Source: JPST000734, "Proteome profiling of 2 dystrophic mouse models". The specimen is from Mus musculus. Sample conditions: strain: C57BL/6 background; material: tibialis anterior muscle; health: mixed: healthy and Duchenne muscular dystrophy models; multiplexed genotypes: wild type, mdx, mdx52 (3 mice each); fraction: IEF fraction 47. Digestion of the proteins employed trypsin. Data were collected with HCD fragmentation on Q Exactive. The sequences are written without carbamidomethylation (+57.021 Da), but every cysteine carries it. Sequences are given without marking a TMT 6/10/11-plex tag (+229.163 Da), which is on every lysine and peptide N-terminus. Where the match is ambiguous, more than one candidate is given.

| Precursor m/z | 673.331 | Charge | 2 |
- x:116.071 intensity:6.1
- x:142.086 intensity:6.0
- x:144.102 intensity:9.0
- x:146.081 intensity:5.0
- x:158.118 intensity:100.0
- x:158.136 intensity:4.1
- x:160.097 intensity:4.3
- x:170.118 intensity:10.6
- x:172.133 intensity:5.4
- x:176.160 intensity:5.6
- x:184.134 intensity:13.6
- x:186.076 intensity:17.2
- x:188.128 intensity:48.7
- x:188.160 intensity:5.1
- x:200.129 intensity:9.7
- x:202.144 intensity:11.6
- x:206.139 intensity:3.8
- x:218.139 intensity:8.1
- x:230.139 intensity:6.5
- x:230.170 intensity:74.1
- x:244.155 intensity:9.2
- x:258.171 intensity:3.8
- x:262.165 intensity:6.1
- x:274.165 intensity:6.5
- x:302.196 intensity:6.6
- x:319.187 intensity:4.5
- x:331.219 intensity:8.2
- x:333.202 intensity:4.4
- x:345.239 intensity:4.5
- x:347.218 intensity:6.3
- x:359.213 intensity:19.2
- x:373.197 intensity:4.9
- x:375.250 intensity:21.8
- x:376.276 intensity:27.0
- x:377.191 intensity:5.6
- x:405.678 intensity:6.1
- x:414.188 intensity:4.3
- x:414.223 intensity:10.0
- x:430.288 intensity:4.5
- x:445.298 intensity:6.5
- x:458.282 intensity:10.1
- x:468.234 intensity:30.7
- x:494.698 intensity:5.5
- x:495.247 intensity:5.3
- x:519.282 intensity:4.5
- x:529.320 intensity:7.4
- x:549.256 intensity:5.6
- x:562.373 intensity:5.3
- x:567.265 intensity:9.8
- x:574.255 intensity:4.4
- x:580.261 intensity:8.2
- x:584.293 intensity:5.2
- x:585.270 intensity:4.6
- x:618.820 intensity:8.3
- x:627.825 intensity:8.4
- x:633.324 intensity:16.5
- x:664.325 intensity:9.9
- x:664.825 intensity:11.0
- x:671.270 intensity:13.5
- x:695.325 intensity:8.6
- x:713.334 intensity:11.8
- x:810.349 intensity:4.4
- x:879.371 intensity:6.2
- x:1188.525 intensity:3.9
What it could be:
1. EVAENCK + a calcium ion in place of two protons (+37.947 Da) (site open) (highly likely)
Protein: Isocitrate dehydrogenase [NAD] subunit alpha, mitochondrial (Idh3a, Q9D6R2); Residues: 217-223; Taxon: Mus musculus; Precursor neutral mass: 1344.647 Da
Peak labels: 230.170 -> whole tag; 331.219 -> a1; 359.213 -> b1; 376.276 -> y1; 430.288 -> a2; 458.282 -> b2; 519.282 -> y2-NH3; 529.320 -> b3; 633.324 -> y3-NH3; 664.325 -> precursor-H2O²⁺; 664.825 -> precursor-H2O²⁺ M+1; 810.349 -> b5